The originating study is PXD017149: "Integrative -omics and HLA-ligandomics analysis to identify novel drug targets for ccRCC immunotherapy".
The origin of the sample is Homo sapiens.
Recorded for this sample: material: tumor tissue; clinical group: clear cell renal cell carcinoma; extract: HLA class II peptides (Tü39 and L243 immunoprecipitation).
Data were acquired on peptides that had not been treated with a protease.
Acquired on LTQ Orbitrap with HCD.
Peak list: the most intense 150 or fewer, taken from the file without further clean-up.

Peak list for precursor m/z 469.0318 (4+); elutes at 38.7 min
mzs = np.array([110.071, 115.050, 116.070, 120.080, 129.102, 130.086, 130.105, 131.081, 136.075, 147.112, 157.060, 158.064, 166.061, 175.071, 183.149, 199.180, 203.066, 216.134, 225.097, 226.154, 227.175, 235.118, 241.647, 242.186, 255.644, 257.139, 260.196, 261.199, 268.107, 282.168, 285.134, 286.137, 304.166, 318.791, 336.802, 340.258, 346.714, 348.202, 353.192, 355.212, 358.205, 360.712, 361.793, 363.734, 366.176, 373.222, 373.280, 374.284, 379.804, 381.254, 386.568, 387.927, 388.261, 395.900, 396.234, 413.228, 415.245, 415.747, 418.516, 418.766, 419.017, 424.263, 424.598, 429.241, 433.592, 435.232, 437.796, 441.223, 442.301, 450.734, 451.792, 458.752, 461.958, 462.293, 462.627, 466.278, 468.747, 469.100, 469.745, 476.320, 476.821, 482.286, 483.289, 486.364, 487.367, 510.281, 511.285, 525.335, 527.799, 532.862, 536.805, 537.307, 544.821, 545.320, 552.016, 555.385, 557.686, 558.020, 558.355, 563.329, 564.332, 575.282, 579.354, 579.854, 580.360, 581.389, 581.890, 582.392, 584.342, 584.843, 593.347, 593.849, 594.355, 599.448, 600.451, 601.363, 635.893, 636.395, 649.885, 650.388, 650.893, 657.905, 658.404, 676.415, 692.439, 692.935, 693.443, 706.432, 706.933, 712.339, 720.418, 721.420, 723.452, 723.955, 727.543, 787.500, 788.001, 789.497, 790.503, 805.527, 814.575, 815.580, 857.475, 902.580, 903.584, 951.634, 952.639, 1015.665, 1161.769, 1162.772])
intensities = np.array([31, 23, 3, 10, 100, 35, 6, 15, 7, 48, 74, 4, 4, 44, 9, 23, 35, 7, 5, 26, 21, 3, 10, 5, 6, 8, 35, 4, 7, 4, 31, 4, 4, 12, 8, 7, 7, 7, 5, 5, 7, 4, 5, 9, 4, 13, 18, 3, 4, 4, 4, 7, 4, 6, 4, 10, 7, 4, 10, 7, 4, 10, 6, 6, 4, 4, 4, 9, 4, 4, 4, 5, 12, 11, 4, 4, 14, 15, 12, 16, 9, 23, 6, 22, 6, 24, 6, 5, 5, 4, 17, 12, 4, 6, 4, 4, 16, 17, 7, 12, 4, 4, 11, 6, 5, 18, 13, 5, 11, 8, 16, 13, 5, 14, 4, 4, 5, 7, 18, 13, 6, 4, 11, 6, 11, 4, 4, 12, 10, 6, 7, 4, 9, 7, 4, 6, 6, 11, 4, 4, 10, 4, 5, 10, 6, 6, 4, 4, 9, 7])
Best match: SDPKFHPLHSKIIIIK, probability 99%
Chemical formula: C89H145N23O21
Theoretical neutral mass: 1872.0985 Da
Precursor mass error: -0.2 ppm
Share of listed intensity explained: 48%
Cleavages seen: 14 of 15
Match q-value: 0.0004
Species: Homo sapiens
Measured neutral mass: 1872.098 Da
Order not fixed by the main ion series: S1-D2
Annotation: 129.102 [y1-H2O], 147.112 [y1], 175.071 [a2], 203.066 [b2], 260.196 [y2], 130.086 [y1-NH3], 110.071 [imm(H)], 510.281 [int PKFH], 486.364 [y4], 373.280 [y3], 581.389 [y10++], 558.020 [y14+++ isotope], 557.686 [y14+++], 476.320 [y8++], 599.448 [y5], 373.222 [int PKF], 581.890 [y10++ isotope], 563.329 [int PLHSK], 120.080 [imm(F)], 418.516 [y14++++], 814.575 [y7], 413.228 [int KFH], 1161.769 [y10], 476.821 [y8++ isotope], 723.452 [y12++], 720.418 [int PKFHPL], 348.202 [int HPL], 418.766 [y14++++ isotope], 340.258 [int III], 558.355 [y14+++ 2nd isotope], 723.955 [y12++ isotope], 1162.772 [y10 isotope], 387.927 [y10+++], 787.500 [y13++], 712.339 [b6], 951.634 [y8], 511.285 [int PKFH isotope], 676.415 [int PLHSKI], 487.367 [y4 isotope], 130.105 [y1-H2O isotope], 788.001 [y13++ isotope], 242.186 [y2-H2O], 353.192 [int HSK], 525.335 [y13+++], 582.392 [y10++ 2nd isotope], 600.451 [y5 isotope], 388.261 [y10+++ isotope], 815.580 [y7 isotope], 727.543 [y6], 575.282 [b5], 261.199 [y2 isotope], 419.017 [y14++++ 2nd isotope], 435.232 [int PLHS], 564.332 [int PLHSK isotope], 721.420 [int PKFHPL isotope], 952.639 [y8 isotope], 532.862 [y9++], 442.301 [int SKII], 466.278 [int LHSK], 374.284 [y3 isotope]